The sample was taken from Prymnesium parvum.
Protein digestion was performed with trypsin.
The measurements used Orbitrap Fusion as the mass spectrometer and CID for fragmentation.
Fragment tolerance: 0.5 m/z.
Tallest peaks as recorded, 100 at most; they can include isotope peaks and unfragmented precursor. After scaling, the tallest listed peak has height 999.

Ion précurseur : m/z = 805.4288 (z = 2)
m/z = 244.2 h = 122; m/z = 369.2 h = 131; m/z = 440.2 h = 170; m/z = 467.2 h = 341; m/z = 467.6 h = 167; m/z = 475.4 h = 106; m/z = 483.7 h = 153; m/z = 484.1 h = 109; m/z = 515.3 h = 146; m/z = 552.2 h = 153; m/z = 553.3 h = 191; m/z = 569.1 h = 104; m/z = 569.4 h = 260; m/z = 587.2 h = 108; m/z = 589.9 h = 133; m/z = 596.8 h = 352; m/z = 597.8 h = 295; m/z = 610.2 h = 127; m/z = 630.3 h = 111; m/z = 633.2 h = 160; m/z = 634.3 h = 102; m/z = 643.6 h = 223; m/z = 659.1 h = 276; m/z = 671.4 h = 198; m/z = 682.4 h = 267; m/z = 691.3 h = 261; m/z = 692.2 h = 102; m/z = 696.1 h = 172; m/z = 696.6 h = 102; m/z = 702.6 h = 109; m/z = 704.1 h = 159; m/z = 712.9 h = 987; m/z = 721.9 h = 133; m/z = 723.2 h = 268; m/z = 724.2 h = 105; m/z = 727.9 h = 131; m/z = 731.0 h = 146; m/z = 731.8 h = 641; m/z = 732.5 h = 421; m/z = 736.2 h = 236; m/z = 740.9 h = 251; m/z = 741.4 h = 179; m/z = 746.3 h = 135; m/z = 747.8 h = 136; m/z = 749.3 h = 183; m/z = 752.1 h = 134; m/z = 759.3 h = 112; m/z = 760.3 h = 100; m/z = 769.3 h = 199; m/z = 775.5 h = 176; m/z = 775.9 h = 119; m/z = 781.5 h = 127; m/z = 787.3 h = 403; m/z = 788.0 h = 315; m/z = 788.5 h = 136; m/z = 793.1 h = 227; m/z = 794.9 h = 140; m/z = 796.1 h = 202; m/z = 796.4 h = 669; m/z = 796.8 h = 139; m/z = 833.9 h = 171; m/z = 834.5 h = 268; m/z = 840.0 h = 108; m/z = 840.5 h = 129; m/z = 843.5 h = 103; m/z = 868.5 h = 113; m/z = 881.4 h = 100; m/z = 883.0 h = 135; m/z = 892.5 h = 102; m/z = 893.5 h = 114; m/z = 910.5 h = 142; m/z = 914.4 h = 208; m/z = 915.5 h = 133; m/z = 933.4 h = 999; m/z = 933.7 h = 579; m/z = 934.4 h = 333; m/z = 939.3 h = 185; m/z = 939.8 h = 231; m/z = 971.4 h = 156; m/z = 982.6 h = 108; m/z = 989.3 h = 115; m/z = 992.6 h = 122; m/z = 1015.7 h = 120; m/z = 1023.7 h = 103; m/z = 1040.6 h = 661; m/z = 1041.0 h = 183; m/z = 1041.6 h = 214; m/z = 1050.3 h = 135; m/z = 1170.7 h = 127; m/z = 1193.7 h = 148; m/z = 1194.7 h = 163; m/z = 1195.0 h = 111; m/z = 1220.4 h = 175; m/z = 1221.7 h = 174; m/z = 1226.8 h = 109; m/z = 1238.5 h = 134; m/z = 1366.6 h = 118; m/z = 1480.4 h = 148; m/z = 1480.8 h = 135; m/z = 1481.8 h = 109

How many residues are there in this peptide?
It has 15 residues.

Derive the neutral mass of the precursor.
Multiplying (m/z − 1.00728) by 2 gives a neutral mass of 1608.843 Da.

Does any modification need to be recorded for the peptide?
Negative.

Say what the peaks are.
244.2 y2 +PK | 440.2 y4 +PV | 569.4 y5 +E | 682.4 y6 +I | 781.5 y7 +V | 1040.6 y10 +TGT | 1226.8 y11 +W | 712.9 y13++ +PT | 671.4 b6 | 1170.7 b11 | 1366.6 b13 +PV | 553.3 b5-NH3 | 910.5 b9-H2O | 1023.7 b10-H2O or y10-NH3 | 796.4 parent-H2O++

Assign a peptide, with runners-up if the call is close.
ANPTWTGTVIEPVPK
Conf.: 99%

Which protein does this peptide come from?
Methyltransferase FkbM domain-containing protein (AB1Y20_002188, A0AB34JAE6), residues 149 to 163.

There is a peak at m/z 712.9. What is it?
At m/z 712.9 the ion is y13++, which denotes the last 13 residues (PTWTGTVIEPVPK), charge 2+.

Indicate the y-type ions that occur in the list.
y2, y4, y5, y6, y7, y10, y11 and y13.